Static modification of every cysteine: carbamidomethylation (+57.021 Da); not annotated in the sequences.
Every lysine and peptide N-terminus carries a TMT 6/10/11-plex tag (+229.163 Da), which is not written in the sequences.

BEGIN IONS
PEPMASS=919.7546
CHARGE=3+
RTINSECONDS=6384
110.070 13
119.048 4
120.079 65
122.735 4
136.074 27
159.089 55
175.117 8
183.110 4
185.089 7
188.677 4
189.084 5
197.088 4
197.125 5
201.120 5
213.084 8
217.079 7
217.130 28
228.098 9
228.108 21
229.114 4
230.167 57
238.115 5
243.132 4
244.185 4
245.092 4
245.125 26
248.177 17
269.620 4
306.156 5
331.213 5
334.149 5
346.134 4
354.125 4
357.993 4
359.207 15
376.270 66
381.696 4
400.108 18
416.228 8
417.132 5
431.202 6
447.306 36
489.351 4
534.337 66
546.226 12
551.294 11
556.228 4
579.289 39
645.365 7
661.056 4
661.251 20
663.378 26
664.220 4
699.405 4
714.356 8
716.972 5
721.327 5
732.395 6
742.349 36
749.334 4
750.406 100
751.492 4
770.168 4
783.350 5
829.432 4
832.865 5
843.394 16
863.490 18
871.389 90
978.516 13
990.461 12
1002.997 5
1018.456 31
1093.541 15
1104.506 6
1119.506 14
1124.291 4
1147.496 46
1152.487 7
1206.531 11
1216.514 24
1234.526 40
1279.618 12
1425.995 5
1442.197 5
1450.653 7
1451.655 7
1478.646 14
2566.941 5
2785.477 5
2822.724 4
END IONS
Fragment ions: y(1) +K 376.270; y(2) +A 447.306; y(3) +S 534.337; y(4) +E 663.378; y(5) +S 750.406; y(6) +I 863.490; y(7) +D 978.516; y(8) +D 1093.541; y(9) +W 1279.618; b(1) +E 359.207; b(2) +G 416.228; b(3) +Y 579.289; b(4) +Y 742.349; b(5) +E 871.389; b(6) +F 1018.456; b(7) +E 1147.496; b(8) +S 1234.526; b(10) +PF 1478.646; y(4)-H2O 645.365; y(5)-H2O 732.395; b(8)-H2O 1216.514; a(1) 331.213; a(3) 551.294; a(4) 714.356; a(5) 843.394; a(6) 990.461; a(7) 1119.506; a(8) 1206.531; a(10) 1450.653; IS-H2O internal 183.110; SP internal 185.089; ES-CO internal 189.084; IS internal 201.120; ES internal 217.079; PF-CO internal 217.130; DI internal 229.114; PF internal 245.125; FW-CO internal 306.156; FW internal 334.149; WDD internal 417.132; PFW internal 431.202; PFWD internal 546.226; PFWDD internal 661.251; Imm-F 120.079; Imm-Y 136.074; Imm-W 159.089; whole tag 230.167; a(10) iso1 1451.655
First choice: EGYYEFESPFWDDISESAK - 99%
Mods: only the fixed ones | Calculated monoisotopic mass: 2756.2899 Da | Mass error: -17.4 ppm | Cleavages seen: 17 of 18 | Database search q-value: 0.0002 | Protein match: Calcium/calmodulin-dependent protein kinase type 1G (Camk1g, Q91VB2) | Residues: 233-251 | Protein's organism: Mus musculus | Order not fixed by the main ion series: P9-F10

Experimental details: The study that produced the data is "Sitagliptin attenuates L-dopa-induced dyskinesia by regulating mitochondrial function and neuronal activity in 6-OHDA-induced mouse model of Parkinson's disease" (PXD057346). The material is from Mus musculus. The study tests whether sitagliptin, an antidiabetic drug, reduces L-dopa-induced dyskinesia in a mouse model of Parkinson's disease made by unilateral 6-OHDA lesion. Lesioned mice received L-dopa with vehicle or with sitagliptin for 11 days, and striatal proteomes were compared by TMT 11-plex labelling with high-pH fractionation. Proteolytic enzyme: trypsin. The instrument in this experiment was Orbitrap Exploris 240; ions were fragmented by HCD.